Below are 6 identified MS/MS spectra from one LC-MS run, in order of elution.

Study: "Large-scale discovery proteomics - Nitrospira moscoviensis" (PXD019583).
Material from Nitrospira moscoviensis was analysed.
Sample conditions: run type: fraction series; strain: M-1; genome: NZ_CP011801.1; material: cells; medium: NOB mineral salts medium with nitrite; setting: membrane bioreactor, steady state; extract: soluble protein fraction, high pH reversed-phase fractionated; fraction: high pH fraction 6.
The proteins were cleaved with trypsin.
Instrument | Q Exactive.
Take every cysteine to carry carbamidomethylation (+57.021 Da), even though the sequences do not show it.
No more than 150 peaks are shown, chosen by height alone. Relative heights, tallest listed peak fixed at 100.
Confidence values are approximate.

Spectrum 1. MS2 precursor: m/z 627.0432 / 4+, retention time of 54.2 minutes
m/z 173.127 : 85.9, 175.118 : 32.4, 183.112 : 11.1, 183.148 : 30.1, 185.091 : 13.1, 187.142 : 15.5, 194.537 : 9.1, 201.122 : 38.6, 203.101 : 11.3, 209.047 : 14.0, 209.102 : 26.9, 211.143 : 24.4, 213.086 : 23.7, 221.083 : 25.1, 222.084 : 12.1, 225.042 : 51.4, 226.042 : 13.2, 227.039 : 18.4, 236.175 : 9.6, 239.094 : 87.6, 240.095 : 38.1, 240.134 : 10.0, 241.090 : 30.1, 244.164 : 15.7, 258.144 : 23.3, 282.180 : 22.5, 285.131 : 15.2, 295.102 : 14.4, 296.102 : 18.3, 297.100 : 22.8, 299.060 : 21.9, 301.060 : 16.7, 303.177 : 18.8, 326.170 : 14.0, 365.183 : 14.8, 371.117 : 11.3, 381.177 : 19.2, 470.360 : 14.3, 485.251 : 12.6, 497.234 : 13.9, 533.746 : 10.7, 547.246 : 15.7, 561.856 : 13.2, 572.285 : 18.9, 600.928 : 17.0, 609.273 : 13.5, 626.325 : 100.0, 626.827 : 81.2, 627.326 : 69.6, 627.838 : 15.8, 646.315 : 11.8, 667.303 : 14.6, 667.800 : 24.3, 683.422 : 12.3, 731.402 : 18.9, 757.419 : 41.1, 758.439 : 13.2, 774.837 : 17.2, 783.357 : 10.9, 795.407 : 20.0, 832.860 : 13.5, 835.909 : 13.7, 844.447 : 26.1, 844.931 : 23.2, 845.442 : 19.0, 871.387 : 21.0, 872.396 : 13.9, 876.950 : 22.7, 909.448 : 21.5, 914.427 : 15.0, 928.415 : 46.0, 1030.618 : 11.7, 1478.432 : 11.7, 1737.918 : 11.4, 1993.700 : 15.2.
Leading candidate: GVTVTVFHDTNPGNHGPSDSFYR with an M+1 precursor - high
Monoisotopic mass: 2503.1516 Da
Intensity explained: 16%
Organism: Nitrospira moscoviensis
What each peak is:
175.12  y1
485.25  y3
572.29  y4
871.39  y7
928.42  y8
667.30  y12++
774.84  y14++
600.93  y16+++
783.36  y21+++
258.14  b3
909.45  b18++
240.13  b3-H2O
667.80  y12++ isotope
872.40  y7 isotope

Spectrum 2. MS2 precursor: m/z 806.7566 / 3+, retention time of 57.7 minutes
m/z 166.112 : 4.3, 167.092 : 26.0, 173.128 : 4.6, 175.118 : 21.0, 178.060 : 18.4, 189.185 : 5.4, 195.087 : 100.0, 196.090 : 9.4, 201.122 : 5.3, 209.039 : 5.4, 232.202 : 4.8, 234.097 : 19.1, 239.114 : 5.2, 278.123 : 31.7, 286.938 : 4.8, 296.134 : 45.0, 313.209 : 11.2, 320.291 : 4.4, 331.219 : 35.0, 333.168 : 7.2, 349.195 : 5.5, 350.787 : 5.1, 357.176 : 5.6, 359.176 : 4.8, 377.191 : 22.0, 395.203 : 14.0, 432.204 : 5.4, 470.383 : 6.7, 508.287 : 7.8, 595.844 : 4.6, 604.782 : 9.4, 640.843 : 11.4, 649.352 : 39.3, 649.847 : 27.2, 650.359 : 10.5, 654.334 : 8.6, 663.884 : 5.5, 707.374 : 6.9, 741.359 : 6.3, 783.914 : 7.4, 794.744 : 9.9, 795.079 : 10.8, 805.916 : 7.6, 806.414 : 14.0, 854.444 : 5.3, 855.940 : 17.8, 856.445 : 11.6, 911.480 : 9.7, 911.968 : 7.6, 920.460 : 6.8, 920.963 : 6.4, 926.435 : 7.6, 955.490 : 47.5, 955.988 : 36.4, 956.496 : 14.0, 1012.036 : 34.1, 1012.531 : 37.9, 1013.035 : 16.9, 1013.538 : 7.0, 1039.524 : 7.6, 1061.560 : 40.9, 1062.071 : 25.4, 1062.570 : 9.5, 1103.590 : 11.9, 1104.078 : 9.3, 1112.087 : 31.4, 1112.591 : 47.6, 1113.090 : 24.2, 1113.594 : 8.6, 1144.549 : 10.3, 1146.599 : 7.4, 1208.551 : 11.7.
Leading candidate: GHTVIAQGQIDQILNASPQDRR with an M+1 precursor - fairly high
Monoisotopic mass: 2416.2571 Da
Intensity explained: 75%
Organism: Nitrospira moscoviensis
What each peak is:
175.12  y1
331.22  y2
166.11  y2++
649.35  y11++
855.94  y15++
955.49  y17++
1012.04  y18++
1061.56  y19++
1112.09  y20++
195.09  b2
296.13  b3
395.20  b4
508.29  b5
707.37  b7
313.21  y2-H2O
654.33  y5-NH3
741.36  y6-NH3
926.44  y8-NH3
1039.52  y9-NH3
640.84  y11-NH3++
1103.59  y20-NH3++
278.12  b3-H2O
377.19  b4-H2O
167.09  a2
173.13  internal-TV-CO
201.12  internal-TV
239.11  internal-HT
357.18  internal-QID
196.09  b2 isotope
856.45  y15++ isotope
955.99  y17++ isotope
956.50  y17++ 2nd isotope
1012.53  y18++ isotope
1013.04  y18++ 2nd isotope
1013.54  y18++ 3rd isotope
1062.07  y19++ isotope
1062.57  y19++ 2nd isotope
1112.59  y20++ isotope
1113.09  y20++ 2nd isotope
1113.59  y20++ 3rd isotope

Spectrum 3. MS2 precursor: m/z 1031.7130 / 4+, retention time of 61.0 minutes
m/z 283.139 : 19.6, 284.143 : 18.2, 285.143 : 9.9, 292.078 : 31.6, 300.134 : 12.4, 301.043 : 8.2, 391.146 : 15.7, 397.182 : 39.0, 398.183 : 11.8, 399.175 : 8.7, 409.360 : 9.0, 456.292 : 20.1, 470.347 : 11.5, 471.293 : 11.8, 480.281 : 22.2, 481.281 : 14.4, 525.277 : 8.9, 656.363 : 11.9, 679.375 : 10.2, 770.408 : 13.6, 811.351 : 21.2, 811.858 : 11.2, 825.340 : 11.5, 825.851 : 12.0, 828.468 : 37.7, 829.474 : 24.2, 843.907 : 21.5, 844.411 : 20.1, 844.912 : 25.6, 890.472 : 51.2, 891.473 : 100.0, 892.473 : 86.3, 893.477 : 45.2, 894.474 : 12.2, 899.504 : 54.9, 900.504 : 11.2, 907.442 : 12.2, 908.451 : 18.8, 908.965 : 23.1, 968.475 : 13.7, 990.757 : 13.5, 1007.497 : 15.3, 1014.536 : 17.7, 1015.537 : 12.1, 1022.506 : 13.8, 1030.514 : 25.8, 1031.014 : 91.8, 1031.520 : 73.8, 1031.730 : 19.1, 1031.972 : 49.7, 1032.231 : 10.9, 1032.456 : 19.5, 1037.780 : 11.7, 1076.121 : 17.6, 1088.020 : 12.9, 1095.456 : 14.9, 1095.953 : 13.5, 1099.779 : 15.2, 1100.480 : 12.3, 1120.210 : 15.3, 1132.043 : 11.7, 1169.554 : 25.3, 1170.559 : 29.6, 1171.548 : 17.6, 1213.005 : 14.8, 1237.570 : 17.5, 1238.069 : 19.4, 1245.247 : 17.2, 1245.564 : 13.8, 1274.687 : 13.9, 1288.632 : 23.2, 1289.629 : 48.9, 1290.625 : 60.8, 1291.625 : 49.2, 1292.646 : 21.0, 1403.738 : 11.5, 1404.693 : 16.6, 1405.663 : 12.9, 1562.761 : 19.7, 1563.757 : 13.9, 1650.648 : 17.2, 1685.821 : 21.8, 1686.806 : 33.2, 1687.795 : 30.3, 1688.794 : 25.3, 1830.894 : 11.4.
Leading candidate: MCVSCEHFRPHAHPDAEQPHHCQFLDAPFGAPALR with an M+1 precursor - fairly high
Monoisotopic mass: 4121.8407 Da
Intensity explained: 18%
Organism: Nitrospira moscoviensis
What each peak is:
456.29  y4
828.47  y8
899.50  y9
1014.54  y10
1274.69  y12
1562.76  y14
1237.57  y22++
292.08  b2
391.15  b3
825.34  b13++
1095.46  b18++
1022.51  y18-H2O++
829.47  y8 isotope
900.50  y9 isotope
1015.54  y10 isotope
1095.95  b18++ isotope
1238.07  y22++ isotope
1563.76  y14 isotope

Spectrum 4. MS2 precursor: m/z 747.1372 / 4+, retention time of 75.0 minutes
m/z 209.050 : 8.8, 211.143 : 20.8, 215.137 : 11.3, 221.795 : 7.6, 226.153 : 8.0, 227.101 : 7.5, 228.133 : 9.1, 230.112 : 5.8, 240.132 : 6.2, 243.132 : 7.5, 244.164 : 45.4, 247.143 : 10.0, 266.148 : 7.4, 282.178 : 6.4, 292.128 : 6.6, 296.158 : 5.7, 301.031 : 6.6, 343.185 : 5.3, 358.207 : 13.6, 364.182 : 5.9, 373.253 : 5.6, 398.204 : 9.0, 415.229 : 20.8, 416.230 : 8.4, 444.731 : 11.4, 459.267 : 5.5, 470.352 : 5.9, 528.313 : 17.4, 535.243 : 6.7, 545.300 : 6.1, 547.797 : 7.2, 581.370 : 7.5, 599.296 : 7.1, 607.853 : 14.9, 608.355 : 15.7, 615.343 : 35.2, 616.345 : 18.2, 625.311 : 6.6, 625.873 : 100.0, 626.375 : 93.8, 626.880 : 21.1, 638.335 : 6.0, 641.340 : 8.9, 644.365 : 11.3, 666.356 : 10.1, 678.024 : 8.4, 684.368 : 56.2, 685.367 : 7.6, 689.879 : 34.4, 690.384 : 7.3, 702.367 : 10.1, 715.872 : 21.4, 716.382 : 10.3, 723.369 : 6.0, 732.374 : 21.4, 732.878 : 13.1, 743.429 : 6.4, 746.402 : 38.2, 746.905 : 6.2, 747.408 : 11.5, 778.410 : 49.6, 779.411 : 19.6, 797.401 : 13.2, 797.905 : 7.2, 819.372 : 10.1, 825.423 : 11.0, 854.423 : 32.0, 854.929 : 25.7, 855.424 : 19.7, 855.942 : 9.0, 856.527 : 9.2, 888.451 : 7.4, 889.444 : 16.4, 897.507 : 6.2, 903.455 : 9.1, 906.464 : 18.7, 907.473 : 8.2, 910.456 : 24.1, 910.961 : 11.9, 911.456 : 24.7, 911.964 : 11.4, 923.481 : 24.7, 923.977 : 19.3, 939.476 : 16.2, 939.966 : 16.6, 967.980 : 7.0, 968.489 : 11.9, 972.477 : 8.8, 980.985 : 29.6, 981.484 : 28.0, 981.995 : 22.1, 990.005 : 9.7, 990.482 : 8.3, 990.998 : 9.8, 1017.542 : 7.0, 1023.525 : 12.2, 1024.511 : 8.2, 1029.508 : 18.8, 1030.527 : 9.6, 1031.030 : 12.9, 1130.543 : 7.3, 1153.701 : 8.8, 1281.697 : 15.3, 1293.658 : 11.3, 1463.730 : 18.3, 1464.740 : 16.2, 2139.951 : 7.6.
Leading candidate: EAVRLDPELAQAHYNLGTVQYSLGNPK with an M+2 precursor - high
Monoisotopic mass: 2982.5199 Da
Intensity explained: 45%
Organism: Nitrospira moscoviensis
What each peak is:
244.16  y2
358.21  y3
415.23  y4
528.31  y5
615.34  y6
778.41  y7
906.46  y8
980.99  y18++
684.37  b6
910.46  b8
547.80  b10++
1293.66  b12
715.87  b13++
797.40  b14++
854.42  b15++
939.48  b17++
990.01  b18++
226.15  y2-H2O
398.20  y4-NH3
888.45  y8-H2O
889.44  y8-NH3
444.73  y8-H2O++
972.48  y18-NH3++
666.36  b6-H2O
638.34  b12-H2O++
1030.53  b19-H2O++
215.14  internal-EL-CO
227.10  internal-PE
228.13  internal-NL
243.13  internal-EL
292.13  internal-QY
416.23  y4 isotope
616.35  y6 isotope
685.37  b6 isotope
779.41  y7 isotope
797.91  b14++ isotope
854.93  b15++ isotope
855.42  b15++ 2nd isotope
907.47  y8 isotope
911.46  b8 isotope
981.48  y18++ isotope
1031.03  b19-H2O++ isotope

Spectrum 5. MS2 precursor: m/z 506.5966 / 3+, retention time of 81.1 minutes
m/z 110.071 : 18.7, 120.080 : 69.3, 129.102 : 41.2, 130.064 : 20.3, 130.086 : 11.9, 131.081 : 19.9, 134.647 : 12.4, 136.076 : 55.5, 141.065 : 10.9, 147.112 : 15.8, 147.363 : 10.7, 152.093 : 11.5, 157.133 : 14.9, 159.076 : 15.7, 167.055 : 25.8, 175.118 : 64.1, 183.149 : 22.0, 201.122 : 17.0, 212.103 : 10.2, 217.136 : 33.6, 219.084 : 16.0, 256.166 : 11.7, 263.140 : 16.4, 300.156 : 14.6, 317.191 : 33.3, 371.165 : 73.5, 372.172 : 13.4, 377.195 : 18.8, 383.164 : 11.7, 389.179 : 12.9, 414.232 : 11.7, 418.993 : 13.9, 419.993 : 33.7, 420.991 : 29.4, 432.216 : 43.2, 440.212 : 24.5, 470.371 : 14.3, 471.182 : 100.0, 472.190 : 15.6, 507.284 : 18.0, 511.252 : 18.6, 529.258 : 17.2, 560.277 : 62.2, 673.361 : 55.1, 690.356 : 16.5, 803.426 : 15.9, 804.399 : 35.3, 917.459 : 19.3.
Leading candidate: ASADLAAIMLQDAAR with an M+1 precursor - high
Monoisotopic mass: 1515.7715 Da
Intensity explained: 34%
Organism: Nitrospira moscoviensis
What each peak is:
175.12  y1
317.19  y3
432.22  y4
560.28  y5
673.36  y6
804.40  y7
159.08  b2
529.26  b6
141.07  b2-H2O
212.10  b3-H2O
440.21  b5-H2O
511.25  b6-H2O
131.08  a2
256.17  internal-LAA
300.16  internal-ADL

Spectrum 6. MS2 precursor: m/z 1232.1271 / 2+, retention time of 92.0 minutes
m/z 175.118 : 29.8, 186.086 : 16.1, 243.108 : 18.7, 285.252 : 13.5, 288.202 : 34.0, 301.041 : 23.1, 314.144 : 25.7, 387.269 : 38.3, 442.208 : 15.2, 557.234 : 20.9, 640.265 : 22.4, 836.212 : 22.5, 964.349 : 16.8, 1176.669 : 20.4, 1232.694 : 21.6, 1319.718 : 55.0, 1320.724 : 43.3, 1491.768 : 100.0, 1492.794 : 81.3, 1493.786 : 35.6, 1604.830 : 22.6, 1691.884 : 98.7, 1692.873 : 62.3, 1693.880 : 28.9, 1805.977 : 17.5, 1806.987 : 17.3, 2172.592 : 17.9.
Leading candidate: AGGQQDTISIGDSGPLSNTLYVLR with an M+1 precursor - fairly high
Monoisotopic mass: 2461.2449 Da
Intensity explained: 65%
Organism: Nitrospira moscoviensis
What each peak is:
175.12  y1
288.20  y2
387.27  y3
1319.72  y12
1491.77  y14
1691.88  y16
186.09  b3
314.14  b4
557.23  b6
640.27  b7-H2O
243.11  internal-GGQ
1320.72  y12 isotope
1692.87  y16 isotope
1693.88  y16 2nd isotope